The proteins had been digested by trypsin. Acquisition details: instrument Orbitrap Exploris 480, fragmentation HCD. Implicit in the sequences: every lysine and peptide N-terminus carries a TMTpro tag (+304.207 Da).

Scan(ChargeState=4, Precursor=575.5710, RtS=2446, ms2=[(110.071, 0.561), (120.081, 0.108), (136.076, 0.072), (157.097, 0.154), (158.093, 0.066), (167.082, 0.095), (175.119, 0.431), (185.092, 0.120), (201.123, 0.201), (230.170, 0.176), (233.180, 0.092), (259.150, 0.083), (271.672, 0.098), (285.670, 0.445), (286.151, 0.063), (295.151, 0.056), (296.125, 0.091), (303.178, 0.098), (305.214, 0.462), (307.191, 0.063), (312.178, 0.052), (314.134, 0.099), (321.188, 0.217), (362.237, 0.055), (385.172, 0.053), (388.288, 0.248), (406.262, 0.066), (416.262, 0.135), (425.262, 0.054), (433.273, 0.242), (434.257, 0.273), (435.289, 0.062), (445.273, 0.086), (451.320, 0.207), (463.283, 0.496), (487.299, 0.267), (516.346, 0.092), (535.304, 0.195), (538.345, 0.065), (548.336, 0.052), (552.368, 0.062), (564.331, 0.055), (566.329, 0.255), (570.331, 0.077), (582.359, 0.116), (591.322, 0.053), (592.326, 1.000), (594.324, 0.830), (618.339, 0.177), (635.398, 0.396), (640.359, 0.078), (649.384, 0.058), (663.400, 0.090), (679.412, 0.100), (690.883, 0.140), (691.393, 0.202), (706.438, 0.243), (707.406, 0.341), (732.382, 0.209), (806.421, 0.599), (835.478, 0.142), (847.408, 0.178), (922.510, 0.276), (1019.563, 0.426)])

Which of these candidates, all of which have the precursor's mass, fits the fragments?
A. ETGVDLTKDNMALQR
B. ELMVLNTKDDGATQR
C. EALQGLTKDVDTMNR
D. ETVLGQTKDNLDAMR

A; ETGVDLTKDNMALQR.

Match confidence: 99%
Fragment ions: 592.326 -> b(3)+, 806.421 -> b(5)+, 305.214 -> intact tag, 175.119 -> y(1)+, 434.257 -> b(1)+, 487.299 -> y(4)+, 732.382 -> y(6)+, 691.393 -> b(4)+, 535.304 -> b(2)+, 847.408 -> y(7)+, 618.339 -> y(5)+, 690.883 -> y(9)++, 416.262 -> y(3)+, 303.178 -> y(2)+, 663.400 -> a(4)+, 640.359 -> y(8)++, 406.262 -> a(1)+, 158.093 -> y(1)-NH3+, 286.151 -> y(2)-NH3+, 649.384 -> int(TKD), 564.331 -> a(3)+